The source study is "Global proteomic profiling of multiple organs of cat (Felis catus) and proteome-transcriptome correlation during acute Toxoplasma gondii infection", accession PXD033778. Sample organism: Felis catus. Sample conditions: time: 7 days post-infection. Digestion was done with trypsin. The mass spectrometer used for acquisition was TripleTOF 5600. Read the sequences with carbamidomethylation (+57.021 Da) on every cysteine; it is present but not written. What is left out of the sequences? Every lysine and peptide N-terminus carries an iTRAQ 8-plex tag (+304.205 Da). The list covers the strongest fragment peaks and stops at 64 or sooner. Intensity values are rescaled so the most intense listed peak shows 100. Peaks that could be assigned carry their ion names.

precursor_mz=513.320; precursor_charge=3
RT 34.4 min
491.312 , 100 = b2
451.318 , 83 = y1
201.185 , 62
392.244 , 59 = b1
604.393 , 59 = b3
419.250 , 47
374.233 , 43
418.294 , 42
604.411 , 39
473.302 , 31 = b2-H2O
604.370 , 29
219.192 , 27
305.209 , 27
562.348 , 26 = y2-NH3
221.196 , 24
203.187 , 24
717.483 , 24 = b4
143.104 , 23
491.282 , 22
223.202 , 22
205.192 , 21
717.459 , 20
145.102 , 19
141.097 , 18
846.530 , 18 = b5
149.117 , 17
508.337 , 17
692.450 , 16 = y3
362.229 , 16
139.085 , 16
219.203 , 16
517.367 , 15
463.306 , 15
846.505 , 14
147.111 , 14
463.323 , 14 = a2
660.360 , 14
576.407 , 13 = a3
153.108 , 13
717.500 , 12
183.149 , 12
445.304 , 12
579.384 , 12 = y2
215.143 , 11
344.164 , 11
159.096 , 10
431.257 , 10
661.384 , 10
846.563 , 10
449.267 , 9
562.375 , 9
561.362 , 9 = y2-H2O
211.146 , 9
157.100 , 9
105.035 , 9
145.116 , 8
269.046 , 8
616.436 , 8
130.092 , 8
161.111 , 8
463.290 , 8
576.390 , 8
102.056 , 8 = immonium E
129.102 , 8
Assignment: SVLLEIQK
Est. probability: 90%
Chemical formula: C56[13C]14H124N16[15N]2O19
Matched intensity: 35%
Bond coverage: 7 of 7
Protein's organism: Felis catus
Precursor neutral mass: 1536.938 Da
Stretches of unproven order: none